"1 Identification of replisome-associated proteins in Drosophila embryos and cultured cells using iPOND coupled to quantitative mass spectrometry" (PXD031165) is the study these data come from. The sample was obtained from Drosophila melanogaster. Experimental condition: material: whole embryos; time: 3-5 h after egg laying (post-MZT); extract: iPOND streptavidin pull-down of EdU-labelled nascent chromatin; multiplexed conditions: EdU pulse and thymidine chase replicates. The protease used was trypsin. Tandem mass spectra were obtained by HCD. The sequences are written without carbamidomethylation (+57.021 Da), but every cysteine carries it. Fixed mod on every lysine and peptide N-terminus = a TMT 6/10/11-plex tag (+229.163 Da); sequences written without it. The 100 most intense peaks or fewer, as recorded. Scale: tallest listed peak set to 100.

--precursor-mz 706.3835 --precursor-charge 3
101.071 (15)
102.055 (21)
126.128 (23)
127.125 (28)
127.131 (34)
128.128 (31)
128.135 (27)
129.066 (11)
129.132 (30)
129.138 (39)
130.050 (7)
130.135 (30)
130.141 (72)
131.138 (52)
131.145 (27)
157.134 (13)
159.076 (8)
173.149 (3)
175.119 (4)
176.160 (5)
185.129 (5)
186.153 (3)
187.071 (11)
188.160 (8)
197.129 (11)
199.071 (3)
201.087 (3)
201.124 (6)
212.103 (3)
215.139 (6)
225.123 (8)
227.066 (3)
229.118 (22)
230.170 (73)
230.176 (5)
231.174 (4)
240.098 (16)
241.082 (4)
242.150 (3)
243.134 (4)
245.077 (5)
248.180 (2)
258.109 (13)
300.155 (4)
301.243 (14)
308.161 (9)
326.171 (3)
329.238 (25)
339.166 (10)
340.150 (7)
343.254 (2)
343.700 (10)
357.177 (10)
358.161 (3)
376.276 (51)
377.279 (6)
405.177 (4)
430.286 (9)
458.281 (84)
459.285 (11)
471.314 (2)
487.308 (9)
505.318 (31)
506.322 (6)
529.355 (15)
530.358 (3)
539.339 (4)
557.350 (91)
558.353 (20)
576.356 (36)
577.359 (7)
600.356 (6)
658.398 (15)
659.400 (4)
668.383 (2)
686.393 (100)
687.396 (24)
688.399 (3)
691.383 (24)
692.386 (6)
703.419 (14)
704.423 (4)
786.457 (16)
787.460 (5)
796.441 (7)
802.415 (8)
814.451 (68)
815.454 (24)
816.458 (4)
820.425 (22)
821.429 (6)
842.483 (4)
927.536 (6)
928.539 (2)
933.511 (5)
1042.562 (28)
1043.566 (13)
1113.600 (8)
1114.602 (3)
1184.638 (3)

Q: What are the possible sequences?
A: VEVEQLDAAIEDAEK
Estimated confidence: 99%
Other candidates: none in contention

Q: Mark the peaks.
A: b4 (686.39), b3 (557.35), b2 (458.28), tag ion (230.17), reporter ion (130.14), b5 (814.45), reporter ion (131.14), y1 (376.28), reporter ion (129.14), y3 (576.36), reporter ion (127.13), reporter ion (128.13), y2 (505.32), reporter ion (129.13), reporter ion (130.14), reporter ion (127.13), b7 (1042.56), reporter ion (128.14), reporter ion (131.15), b1 (329.24), y4 (691.38), b4 isotope (687.40), b5 isotope (815.45), reporter ion (126.13), y5 (820.43), internal-EV (229.12), imm E (102.06), b3 isotope (558.35), a5 (786.46), internal-EQ-H2O (240.10), a3 (529.36), a4 (658.40), imm Q (101.07), a1 (301.24), b7 isotope (1043.57), internal-EQ (258.11), internal-AI-CO (157.13), internal-DA (187.07), b2 isotope (459.29), internal-VEQ-H2O (339.17), internal-VEQ (357.18), a2 (430.29), y2-H2O (487.31), internal-IE-H2O (225.12), internal-DA-CO (159.08), y5-H2O (802.42), b8 (1113.60), y3 isotope (577.36), internal-EVE-H2O (340.15), b5-H2O (796.44), b6 (927.54), y4 isotope (692.39), y2 isotope (506.32), y5 isotope (821.43), internal-EV-CO (201.12), y1 isotope (377.28), internal-IE-CO (215.14), internal-ED (245.08), internal-AI (185.13), a5 isotope (787.46), y6 (933.51), b3-H2O (539.34), internal-LDA (300.16), tag ion isotope (231.17), internal-IE (243.13), a4 isotope (659.40), b5 2nd isotope (816.46), internal-ED-H2O (227.07), b8 isotope (1114.60), internal-AE (201.09), internal-EVE (358.16), b9 (1184.64), internal-QL (242.15), b4 2nd isotope (688.40), a3 isotope (530.36), b4-H2O (668.38), b6 isotope (928.54)